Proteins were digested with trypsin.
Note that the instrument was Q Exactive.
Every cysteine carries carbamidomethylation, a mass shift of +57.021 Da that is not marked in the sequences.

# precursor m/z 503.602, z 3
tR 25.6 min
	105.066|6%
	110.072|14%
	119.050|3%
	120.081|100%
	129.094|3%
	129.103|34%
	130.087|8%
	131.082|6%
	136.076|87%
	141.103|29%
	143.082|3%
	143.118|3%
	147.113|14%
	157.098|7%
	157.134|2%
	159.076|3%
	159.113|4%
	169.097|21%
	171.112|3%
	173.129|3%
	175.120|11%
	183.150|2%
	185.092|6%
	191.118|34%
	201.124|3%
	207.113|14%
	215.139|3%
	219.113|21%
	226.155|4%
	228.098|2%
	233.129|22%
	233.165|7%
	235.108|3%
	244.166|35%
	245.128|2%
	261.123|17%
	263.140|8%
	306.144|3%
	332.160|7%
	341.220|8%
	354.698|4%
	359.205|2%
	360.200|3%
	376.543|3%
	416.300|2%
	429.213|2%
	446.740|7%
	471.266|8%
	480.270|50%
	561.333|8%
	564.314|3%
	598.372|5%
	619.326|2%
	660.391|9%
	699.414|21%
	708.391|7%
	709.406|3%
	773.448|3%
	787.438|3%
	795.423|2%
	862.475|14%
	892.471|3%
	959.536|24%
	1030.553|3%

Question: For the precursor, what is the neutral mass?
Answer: 1507.784 Da, where the mass equals 3 times (m/z − 1.00728).

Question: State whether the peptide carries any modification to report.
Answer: None to report.

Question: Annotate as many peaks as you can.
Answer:
m/z 120.081: immonium F
m/z 129.103: y1-H2O
m/z 130.087: y1-NH3
m/z 136.076: immonium Y
m/z 141.103: PA-CO internal
m/z 147.113: y1
m/z 169.097: PA internal
m/z 171.112: y3^2+
m/z 191.118: a2
m/z 207.113: AY-CO internal
m/z 219.113: b2
m/z 226.155: y2-H2O
m/z 233.129: YP-CO internal
m/z 235.108: AY internal
m/z 244.166: y2
m/z 261.123: YP internal
m/z 332.160: AYP internal
m/z 341.220: y3
m/z 359.205: TTR internal
m/z 376.543: y10^3+
m/z 429.213: YPAP internal
m/z 471.266: y8-H2O^2+
m/z 480.270: y8^2+
m/z 564.314: y10^2+
m/z 598.372: y5
m/z 699.414: y6
m/z 862.475: y7
m/z 959.536: y8
m/z 1030.553: y9

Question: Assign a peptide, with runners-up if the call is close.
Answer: FAYPAPYTTRPPK (confident, 99%)